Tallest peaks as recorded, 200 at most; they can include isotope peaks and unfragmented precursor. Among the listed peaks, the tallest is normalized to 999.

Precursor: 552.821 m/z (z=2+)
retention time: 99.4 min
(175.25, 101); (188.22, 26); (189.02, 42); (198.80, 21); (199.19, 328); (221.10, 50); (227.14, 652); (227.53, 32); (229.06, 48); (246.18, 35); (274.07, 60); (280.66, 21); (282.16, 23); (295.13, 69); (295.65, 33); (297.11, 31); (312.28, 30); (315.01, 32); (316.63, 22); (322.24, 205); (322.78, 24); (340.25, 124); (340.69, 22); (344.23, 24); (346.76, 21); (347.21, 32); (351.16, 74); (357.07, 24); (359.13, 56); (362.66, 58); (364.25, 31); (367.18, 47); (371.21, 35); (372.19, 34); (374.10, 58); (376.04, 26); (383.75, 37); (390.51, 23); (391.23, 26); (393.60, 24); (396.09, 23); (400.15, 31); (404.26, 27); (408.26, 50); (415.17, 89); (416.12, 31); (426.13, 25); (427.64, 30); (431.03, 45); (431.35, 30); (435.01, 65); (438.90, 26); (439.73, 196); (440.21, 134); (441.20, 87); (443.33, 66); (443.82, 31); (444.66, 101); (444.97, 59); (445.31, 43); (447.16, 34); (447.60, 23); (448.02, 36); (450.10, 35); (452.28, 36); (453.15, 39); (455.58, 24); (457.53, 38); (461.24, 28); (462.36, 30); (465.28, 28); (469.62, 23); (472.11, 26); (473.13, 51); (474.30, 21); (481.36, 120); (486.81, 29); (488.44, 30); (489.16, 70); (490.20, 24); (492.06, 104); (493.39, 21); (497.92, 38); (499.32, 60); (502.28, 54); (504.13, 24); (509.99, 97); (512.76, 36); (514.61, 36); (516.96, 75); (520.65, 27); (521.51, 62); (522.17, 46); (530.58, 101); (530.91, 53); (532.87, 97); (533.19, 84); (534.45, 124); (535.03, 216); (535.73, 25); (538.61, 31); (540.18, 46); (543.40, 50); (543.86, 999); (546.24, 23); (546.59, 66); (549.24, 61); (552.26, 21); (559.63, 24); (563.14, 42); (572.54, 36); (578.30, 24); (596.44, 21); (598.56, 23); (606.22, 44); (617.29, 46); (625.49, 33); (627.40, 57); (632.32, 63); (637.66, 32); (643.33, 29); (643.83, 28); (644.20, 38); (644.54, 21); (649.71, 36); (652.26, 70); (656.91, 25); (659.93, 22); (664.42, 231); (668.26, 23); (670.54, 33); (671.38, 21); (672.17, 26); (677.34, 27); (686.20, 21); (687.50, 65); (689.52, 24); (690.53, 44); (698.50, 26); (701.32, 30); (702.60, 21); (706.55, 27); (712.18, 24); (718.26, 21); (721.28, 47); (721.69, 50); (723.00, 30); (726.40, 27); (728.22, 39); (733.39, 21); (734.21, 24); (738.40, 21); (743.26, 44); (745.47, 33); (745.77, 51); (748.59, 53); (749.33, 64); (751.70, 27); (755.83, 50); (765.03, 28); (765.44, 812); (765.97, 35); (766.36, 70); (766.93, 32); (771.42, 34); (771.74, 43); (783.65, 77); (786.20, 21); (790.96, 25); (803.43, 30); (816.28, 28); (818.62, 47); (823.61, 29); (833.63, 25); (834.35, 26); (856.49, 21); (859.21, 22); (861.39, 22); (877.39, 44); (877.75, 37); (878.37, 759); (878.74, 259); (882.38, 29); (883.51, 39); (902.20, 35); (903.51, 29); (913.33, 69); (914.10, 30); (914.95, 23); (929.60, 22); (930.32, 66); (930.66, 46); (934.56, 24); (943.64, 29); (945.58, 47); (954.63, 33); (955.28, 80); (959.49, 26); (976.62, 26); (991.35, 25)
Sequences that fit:
- LLITDNLFR - 99%
Mods: none
Chemical formula: C51H85N13O14
Calculated monoisotopic mass: 1103.6339 Da
Bond coverage: 5 of 8
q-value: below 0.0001
Protein: Protein pelota homolog (AB1Y20_000781, A0AB34K6V6)
Residues whose order the peaks leave open: D5-L7
Ions assigned: y1 +R = 175.25; y2 +F = 322.24; y5 +DNL = 664.42; y6 +T = 765.44; y7 +I = 878.37; y7^2+ = 439.73; b2 +LL = 227.14; b3 +I = 340.25; a2 = 199.19; parent-18^2+ = 543.86

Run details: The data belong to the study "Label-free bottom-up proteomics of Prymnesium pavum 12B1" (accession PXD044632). The sample is from Prymnesium parvum. Sample conditions: strain: 12B1; material: lyophilized cell pellet; extract: tryptic peptides (urea/SDS lysate). Protein digestion was performed with trypsin. Fragmentation by CID; spectra measured on Orbitrap Fusion. Low-resolution MS/MS; allow 0.5 m/z on fragment masses.